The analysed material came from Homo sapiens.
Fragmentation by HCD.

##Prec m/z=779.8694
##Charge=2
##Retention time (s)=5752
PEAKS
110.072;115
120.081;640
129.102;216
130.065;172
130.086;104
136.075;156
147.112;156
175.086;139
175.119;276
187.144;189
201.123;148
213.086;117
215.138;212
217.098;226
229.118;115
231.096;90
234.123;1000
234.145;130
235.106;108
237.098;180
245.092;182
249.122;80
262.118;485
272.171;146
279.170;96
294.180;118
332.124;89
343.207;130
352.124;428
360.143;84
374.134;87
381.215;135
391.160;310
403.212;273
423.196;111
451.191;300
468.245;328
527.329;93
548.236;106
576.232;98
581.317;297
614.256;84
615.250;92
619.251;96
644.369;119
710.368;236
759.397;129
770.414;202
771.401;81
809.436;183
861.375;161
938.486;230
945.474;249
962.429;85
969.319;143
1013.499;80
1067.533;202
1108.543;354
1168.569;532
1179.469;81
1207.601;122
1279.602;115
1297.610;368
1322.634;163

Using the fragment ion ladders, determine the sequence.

The precursor appears at m/z 779.8694 with charge 2+; its neutral mass is 1557.724 Da.

y ions: C-terminus first, starting mass water plus a proton (19.018):
y1 147.112: +128.094 = K
y2 234.145: +87.033 = S
y3 381.215: +147.070 = F
y4 468.245: +87.030 = S
y6 710.368: +242.123 = a gap consistent with E + L/I, or K + N
y7 809.436: +99.068 = V
y8 938.486: +129.050 = E
y9 1067.533: +129.047 = E
y10 1168.569: +101.036 = T
y11 1297.610: +129.041 = E
Intact peptide (MH+) less the final y ion: 261.12 = a gap consistent with F + N

b ions in order from the N-terminus, measured from a proton (1.007):
b2 262.118: +261.111 = a gap consistent with F + N
b3 391.160: +129.042 = E

From these steps alone: [261.111]ETEEV[242.123]SFSK.

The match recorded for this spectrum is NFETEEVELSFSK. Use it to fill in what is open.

- NF: calculated 261.111, observed 261.111
- EL: calculated 242.127, observed 242.123
Calculated mass 1557.720 Da; observed 1557.724 Da.

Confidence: 99%
Fragment annotation: y1 147.11; y2 234.15; y3 381.22; y4 468.25; y6 710.37; y7 809.44; y8 938.49; y9 1067.53; y10 1168.57; y11 1297.61; b2 262.12; b3 391.16; y1-H2O 129.10; y1-NH3 130.09; y11-H2O 1279.60; b2-NH3 245.09; b3-NH3 374.13; a2 234.12; LS internal 201.12; ET-H2O internal 213.09; SF-H2O internal 217.10; EV internal 229.12; ET internal 231.10; SF internal 235.11; imm. F 120.08